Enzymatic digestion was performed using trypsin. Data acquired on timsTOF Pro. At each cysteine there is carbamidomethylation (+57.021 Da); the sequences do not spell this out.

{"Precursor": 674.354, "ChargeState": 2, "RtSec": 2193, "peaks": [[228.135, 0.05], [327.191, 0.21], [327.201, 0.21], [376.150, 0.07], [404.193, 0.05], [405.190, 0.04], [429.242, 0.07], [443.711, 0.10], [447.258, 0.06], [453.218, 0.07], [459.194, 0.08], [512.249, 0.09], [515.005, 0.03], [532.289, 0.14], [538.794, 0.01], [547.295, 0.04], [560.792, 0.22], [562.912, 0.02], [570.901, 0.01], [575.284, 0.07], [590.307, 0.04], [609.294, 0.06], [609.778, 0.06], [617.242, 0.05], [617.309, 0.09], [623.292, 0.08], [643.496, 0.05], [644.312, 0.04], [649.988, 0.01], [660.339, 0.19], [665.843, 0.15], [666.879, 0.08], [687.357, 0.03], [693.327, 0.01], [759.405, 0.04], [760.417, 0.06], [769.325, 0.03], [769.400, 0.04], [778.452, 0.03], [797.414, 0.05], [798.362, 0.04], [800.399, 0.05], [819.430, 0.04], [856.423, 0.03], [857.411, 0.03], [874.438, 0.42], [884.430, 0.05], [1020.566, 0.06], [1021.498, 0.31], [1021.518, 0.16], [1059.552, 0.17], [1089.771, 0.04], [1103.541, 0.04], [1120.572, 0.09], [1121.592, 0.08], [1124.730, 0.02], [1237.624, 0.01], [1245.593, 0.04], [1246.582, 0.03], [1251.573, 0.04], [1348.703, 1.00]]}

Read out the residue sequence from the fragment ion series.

The precursor is at m/z 674.354, its charge is 2+, and its neutral mass is 1346.693 Da.

From a start of water plus a proton (19.018), the y ions read from the C-terminal end:
y ion 404.193: +385.175 = an unassigned stretch
y ion 532.289: +128.096 = K
y ion 660.339: +128.050 = Q
y ion 759.405: +99.066 = V
y ion 874.438: +115.033 = D
y ion 1021.498: +147.060 = F
y ion 1120.572: +99.074 = V
From the last y ion to the intact peptide (MH+): 227.13 = a mass that would fit A + R, or L/I + N, or Q + V

b series, N-terminal end first, starting from the mass of a proton (1.007):
b2 228.135: +227.128 = a mass that would fit A + R, or L/I + N, or Q + V
b3 327.201: +99.066 = V
b ion 1059.552: +732.351 = an unassigned stretch
From the last b ion to the whole peptide (MH+, less water): 270.14 = a mass that would fit N + R

From b 1059.552, y 404.193 and the neutral mass: 115.04 = D

These steps get as far as <227.128>VFDVQKD<270.14>, leaving the gaps open.

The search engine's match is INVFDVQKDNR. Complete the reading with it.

227.128: IN, 227.127 by calculation
270.14: NR, 270.144 by calculation
Calculated mass 1346.694 Da; observed 1346.693 Da.

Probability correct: 99%
Fragment ions: 874.438: y7, 1021.498: y8, 560.792: y9++, 327.201: b3, 660.339: y5, 1059.552: b9, 665.843: prec-NH3++, 532.289: y4, 1120.572: y9, 609.294: y10-NH3++, 404.193: y3, 228.135: b2, 759.405: y6, 1103.541: y9-NH3, 856.423: y7-H2O, 857.411: y7-NH3